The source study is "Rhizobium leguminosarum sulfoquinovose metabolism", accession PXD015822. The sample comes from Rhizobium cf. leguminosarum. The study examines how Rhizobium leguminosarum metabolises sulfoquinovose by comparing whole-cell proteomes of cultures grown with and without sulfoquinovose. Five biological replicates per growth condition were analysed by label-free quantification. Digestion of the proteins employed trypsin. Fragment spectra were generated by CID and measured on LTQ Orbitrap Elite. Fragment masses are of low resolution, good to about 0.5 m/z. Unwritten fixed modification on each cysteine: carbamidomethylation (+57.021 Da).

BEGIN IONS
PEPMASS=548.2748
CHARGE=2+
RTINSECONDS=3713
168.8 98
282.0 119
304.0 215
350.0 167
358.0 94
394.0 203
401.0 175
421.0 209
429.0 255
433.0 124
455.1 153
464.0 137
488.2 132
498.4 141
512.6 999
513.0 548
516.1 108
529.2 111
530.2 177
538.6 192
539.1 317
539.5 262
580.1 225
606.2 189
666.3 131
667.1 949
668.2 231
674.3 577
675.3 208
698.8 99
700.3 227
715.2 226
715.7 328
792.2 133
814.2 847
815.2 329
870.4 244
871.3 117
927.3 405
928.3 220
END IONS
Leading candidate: APLFSFEER
Estimated confidence: firm
Formula: C51H74N12O15 | Theoretical neutral mass: 1094.5397 Da | Error: -4.2 ppm | Intensity explained: 55% | Cleavages seen: 7 of 8
Fragment assignments:
168.8  b2
282.0  b3
304.0  y2
429.0  b4
433.0  y3
464.0  y7^2
488.2  a5
512.6  y8^2
516.1  b5
539.1  precursor-18^2
580.1  y4
667.1  y5
668.2  y5 iso1
792.2  b7
814.2  y6
815.2  y6 iso1
927.3  y7
928.3  y7 iso1